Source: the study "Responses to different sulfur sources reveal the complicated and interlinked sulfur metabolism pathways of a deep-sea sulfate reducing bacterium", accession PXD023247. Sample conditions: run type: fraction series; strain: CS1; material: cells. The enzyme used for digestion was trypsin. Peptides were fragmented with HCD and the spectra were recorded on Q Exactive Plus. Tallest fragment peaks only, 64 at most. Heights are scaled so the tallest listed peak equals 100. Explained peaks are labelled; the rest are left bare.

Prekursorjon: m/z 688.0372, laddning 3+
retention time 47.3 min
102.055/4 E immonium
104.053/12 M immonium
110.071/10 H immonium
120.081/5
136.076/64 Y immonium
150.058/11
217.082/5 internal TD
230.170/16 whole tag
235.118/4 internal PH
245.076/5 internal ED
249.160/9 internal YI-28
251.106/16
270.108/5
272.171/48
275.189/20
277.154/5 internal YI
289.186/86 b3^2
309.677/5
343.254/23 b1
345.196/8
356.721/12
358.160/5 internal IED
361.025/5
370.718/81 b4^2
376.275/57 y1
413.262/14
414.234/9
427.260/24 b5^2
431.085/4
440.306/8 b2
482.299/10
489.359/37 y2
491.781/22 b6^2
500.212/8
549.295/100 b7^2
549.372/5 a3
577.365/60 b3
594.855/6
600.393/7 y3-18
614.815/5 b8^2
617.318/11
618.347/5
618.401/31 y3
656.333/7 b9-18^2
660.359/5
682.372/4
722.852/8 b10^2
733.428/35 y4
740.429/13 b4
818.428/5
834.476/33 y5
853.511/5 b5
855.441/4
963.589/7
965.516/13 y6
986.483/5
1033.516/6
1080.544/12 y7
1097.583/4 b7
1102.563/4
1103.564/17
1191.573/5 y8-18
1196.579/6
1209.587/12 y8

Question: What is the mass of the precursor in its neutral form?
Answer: Using (m/z − 1.00728) × 3, the mass is 2061.090 Da.

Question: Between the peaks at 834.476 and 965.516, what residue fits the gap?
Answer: Observed 131.040, residue mass 131.040, matched to methionine (M).

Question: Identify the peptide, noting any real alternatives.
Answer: (+229.16)-LPHYIEDMTDELK(+229.16) (secure)

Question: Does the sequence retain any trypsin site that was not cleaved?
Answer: Zero missed sites.

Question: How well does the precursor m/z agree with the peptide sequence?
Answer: Referenced to the computed m/z of 688.0359, the error is +1.9 ppm.

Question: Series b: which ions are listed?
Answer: b1, b2, b3, b4, b5, b6, b7, b8 and b10.